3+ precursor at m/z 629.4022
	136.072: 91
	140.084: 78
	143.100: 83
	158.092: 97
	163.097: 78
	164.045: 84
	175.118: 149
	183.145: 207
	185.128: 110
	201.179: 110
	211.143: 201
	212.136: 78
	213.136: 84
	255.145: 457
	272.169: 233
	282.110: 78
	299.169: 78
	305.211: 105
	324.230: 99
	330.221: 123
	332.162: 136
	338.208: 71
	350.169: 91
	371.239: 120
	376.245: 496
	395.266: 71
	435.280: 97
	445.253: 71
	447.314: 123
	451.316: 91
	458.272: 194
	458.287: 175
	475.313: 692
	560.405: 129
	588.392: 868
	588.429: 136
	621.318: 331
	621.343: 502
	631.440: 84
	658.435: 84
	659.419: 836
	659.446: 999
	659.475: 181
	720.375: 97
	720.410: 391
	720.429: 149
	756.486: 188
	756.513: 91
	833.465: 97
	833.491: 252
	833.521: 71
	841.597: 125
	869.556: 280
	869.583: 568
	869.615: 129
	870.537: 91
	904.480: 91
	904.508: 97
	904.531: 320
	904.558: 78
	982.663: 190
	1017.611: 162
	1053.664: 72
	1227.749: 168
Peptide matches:
#1 (itraq8)-AVLAPLIALVYSVPR, 0.90
Modifications: an iTRAQ 8-plex tag on the N-terminus
Elemental formula: C83[13C]7H152N21[15N]O21
Calculated monoisotopic mass: 1885.1708 Da
Mass error: +7.4 ppm
Explained intensity: 63%
Bonds covered: 14 of 14
Source protein: Thioredoxin-related transmembrane protein 2 (TMX2, A0ABI7ZWA2)
Position in protein: 2-16
Observed mass: 1885.185 Da
Residues whose order the peaks leave open: none
Peaks accounted for:
659.446 → b4
588.392 → b3
475.313 → b2
869.583 → b6
621.343 → y5
376.245 → b1
255.145 → y2-NH3
720.410 → y6
904.531 → y8
833.491 → y7
272.169 → y2
211.143 → int(PL)
458.272 → y4
982.663 → b7
756.486 → b5
1227.749 → y11
1017.611 → y9
175.118 → y1
332.162 → int(VYS-H2O)
560.405 → a3
447.314 → a2
371.239 → y3
185.128 → int(LA)
305.211 → whole tag
324.230 → int(PLI)
158.092 → y1-NH3
350.169 → int(VYS)
395.266 → int(LAPL)

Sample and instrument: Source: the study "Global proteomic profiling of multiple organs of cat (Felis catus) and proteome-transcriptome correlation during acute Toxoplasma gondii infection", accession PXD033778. Sample organism: Felis catus. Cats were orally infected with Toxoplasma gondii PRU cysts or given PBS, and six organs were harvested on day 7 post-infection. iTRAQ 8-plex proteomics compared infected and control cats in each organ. Sample conditions: time: 7 days post-infection. Proteolytic enzyme: trypsin. Run on TripleTOF 5600.